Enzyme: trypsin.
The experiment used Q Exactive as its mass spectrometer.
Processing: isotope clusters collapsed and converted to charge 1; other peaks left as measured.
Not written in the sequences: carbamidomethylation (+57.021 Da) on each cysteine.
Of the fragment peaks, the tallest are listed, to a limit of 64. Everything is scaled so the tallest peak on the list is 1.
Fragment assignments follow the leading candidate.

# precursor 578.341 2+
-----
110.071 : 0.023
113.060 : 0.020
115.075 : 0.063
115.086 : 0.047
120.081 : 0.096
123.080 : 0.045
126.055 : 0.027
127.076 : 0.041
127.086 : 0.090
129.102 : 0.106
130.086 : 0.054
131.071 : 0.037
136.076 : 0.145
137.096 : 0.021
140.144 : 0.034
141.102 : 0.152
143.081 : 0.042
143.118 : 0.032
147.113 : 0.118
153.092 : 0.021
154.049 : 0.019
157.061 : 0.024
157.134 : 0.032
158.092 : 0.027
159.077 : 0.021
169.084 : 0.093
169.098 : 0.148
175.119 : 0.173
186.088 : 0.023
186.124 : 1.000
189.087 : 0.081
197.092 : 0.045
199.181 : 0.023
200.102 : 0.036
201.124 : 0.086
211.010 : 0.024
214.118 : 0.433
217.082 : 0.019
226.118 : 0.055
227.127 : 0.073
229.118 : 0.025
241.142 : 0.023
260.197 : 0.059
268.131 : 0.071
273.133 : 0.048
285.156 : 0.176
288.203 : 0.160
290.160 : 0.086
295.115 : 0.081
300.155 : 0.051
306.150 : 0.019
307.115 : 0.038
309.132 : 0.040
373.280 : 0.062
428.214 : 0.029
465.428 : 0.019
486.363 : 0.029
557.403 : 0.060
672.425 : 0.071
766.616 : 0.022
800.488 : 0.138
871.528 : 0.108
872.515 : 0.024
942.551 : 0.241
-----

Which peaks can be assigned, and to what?
147.113: y1 +K, 260.197: y2 +L, 373.280: y3 +L, 486.363: y4 +I, 557.403: y5 +A, 672.425: y6 +N[Deamidated], 800.488: y8 +GA, 871.528: y9 +A, 942.551: y10 +A, 214.118: b2 +NV, 285.156: b3 +A, 129.102: y1-H2O, 130.086: y1-NH3, 197.092: b2-NH3, 268.131: b3-NH3, 186.124: a2, 115.086: internal AA-CO, 143.081: internal AA, 200.102: internal AAG, 300.155: internal N[Deamidated]AI

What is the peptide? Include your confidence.
#1 NVAAGAN[Deamidated]AILLK (0.99)

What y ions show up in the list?
y1, y2, y3, y4, y5, y6, y8, y9 and y10.